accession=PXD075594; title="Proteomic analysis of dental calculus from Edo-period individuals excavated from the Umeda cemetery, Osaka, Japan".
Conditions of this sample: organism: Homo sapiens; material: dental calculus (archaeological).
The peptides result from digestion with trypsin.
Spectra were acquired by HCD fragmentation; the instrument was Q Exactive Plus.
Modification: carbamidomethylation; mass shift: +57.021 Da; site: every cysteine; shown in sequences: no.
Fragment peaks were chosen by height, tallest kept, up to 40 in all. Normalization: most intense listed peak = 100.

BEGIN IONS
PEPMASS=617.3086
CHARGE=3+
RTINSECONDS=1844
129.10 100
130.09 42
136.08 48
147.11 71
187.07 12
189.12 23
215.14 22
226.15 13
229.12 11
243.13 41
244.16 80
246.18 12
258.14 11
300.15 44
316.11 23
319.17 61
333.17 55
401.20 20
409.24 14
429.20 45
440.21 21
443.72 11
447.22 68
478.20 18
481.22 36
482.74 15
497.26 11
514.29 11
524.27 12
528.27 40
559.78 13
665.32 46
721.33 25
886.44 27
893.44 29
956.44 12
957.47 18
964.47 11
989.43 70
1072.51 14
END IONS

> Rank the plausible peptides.
RHYAHIDAPGHADYVK - very high, 99%

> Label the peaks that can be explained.
- 129.10: y1-H2O
- 130.09: y1-NH3
- 136.08: imm Y
- 147.11: y1
- 187.07: int(DA)
- 229.12: b3^2
- 246.18: y2
- 300.15: int(IDA)
- 333.17: b5^2
- 409.24: y3
- 443.72: y8^2
- 447.22: b7^2
- 478.20: int(PGHAD)
- 482.74: b8^2
- 524.27: y4
- 528.27: b4
- 559.78: b10^2
- 665.32: b5
- 721.33: b13^2
- 886.44: y8
- 893.44: b7
- 957.47: y9
- 964.47: b8
- 1072.51: y10

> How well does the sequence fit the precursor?
theoretical_mz=617.3079; error=+1.1 ppm.

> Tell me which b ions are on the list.
b3, b4, b5, b7, b8, b10 and b13.

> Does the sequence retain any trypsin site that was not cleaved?
Missed after R1; count 1.